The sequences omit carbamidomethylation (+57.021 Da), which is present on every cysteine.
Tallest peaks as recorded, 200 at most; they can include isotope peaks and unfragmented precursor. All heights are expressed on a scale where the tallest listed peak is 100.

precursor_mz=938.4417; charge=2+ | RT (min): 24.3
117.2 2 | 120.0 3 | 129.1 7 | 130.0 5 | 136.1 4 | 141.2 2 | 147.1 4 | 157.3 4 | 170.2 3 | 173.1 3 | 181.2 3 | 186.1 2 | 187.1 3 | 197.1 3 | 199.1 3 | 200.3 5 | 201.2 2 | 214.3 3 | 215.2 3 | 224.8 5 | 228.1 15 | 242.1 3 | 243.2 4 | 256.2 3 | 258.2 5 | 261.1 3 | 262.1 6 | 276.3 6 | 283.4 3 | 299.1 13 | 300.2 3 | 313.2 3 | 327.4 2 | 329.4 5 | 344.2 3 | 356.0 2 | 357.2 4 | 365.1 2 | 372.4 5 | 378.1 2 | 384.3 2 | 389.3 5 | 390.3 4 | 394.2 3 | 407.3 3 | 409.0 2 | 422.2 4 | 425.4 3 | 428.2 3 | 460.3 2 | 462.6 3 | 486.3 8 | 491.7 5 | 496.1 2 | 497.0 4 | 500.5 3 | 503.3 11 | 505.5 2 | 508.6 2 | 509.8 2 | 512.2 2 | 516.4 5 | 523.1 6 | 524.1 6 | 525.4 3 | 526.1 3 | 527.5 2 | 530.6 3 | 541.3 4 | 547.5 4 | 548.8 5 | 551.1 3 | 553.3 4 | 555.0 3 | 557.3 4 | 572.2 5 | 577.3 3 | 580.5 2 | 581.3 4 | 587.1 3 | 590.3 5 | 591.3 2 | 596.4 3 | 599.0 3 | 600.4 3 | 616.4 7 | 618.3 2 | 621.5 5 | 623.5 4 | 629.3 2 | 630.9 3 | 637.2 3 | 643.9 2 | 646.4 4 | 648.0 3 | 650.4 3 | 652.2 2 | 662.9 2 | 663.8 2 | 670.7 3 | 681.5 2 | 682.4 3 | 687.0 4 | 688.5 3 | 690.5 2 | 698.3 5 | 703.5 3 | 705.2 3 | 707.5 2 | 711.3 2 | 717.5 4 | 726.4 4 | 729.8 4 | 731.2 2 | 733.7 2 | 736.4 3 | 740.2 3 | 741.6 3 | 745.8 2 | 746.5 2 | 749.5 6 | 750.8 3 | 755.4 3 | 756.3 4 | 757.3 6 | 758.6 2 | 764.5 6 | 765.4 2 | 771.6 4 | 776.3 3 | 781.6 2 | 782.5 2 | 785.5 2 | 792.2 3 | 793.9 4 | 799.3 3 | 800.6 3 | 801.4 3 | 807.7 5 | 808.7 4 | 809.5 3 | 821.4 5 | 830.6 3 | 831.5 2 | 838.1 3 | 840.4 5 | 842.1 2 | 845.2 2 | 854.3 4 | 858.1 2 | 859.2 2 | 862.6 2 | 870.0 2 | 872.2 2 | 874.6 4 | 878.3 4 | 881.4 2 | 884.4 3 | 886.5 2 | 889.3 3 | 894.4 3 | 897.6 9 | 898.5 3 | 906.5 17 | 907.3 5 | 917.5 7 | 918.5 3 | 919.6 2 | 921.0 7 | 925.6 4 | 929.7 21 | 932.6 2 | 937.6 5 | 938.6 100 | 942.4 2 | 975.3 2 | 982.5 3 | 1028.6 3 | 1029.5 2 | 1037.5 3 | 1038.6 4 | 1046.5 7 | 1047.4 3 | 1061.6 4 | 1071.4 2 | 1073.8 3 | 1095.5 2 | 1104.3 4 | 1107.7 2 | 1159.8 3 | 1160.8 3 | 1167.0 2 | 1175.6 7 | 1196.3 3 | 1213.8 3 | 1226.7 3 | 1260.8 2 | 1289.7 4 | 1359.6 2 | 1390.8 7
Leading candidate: NM(ox)SHTESNELTLNLEK
Posterior probability: 99%
Modified residues: oxidation on M2; Error: +0.4 ppm; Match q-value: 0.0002; Measured neutral mass: 1874.869 Da
Assigned peaks: b(2) 262.1; y(2) 276.3; y(3) 389.3; b(4) 486.3; y(4) 503.3; y(5) 616.4; y(6) 717.5; y(7) 830.6; b(8) 917.5; b(8)+i 918.5; precursor-H2O^2 929.7; b(9) 1046.5; b(9)+i 1047.4; y(9) 1073.8; y(11) 1289.7; y(12) 1390.8

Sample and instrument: Sample organism: Buchnera aphidicola str. APS (Acyrthosiphon pisum). Conditions of this sample: strain: APS (symbiont of Acyrthosiphon pisum); material: Buchnera cells isolated from pea aphids; host: Acyrthosiphon pisum line LSR1, 4th instar. Digestion: trypsin. The measurements were made on Orbitrap Fusion. Fragment m/z values are accurate only to about 0.5.